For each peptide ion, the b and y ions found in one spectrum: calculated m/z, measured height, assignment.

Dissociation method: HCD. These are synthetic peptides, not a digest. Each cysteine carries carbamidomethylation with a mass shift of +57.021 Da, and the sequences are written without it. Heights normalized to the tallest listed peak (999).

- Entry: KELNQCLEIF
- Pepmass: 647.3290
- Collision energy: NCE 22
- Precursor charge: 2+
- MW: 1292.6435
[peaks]
(166.086) 260 "y1"
(279.170) 310 "y2"
(371.229) 40 "b3"
(387.184) 30 "b6++"
(408.213) 30 "y3"
(443.726) 60 "b7++"
(485.272) 20 "b4"
(508.247) 380 "b8++"
(564.790) 190 "b9++"
(613.330) 40 "b5"
(681.328) 20 "y5"
(773.361) 60 "b6"
(886.445) 150 "b7"
(1015.488) 999 "b8"
(1128.572) 290 "b9"

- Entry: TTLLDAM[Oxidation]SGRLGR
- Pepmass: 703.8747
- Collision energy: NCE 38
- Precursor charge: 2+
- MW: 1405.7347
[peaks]
(175.119) 516 "y1"
(203.103) 999 "b2"
(232.140) 193 "y2"
(316.187) 419 "b3"
(323.193) 193 "y6++"
(345.224) 290 "y3"
(429.271) 64 "b4"
(432.229) 580 "y8++"
(544.298) 129 "b5"
(546.285) 97 "y10++"
(615.335) 32 "b6"
(645.379) 226 "y6"
(653.351) 129 "y12++"

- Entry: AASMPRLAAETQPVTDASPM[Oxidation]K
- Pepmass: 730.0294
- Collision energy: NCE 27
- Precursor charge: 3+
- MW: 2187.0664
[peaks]
(143.081) 110 "b2"
(147.113) 27 "y1"
(230.114) 287 "b3"
(361.154) 27 "b4"
(391.201) 137 "y3"
(478.233) 55 "y4"
(481.237) 602 "y9++"
(499.758) 68 "b10++"
(549.270) 55 "y5"
(550.282) 96 "b11++"
(614.308) 68 "b6"
(662.838) 27 "b13++"
(664.297) 82 "y6"
(712.372) 41 "b14++"
(727.392) 27 "b7"
(765.345) 329 "y7"
(798.429) 82 "b8"
(864.413) 82 "y8"
(869.466) 96 "b9"
(914.467) 68 "y17++"
(961.466) 999 "y9"
(979.987) 27 "y18++"
(998.509) 274 "b10"
(1023.503) 55 "y19++"
(1089.525) 27 "y10"
(1099.556) 123 "b11"
(1227.615) 370 "b12"

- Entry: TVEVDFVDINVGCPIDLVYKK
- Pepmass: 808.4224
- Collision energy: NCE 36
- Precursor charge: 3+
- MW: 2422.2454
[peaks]
(147.113) 80 "y1"
(201.123) 999 "b2"
(275.208) 90 "y2"
(330.166) 310 "b3"
(429.234) 20 "b4"
(438.271) 260 "y3"
(488.297) 30 "y8++"
(537.340) 130 "y4"
(544.261) 100 "b5"
(650.424) 200 "y5"
(691.330) 80 "b6"
(703.379) 20 "y12++"
(759.921) 20 "y13++"
(765.451) 150 "y6"
(790.398) 30 "b7"
(905.425) 60 "b8"
(975.587) 410 "y8"
(1135.618) 120 "y9"
(1192.639) 529 "y10"
(1291.708) 170 "y11"
(1405.751) 250 "y12"
(1518.835) 70 "y13"
(1633.862) 80 "y14"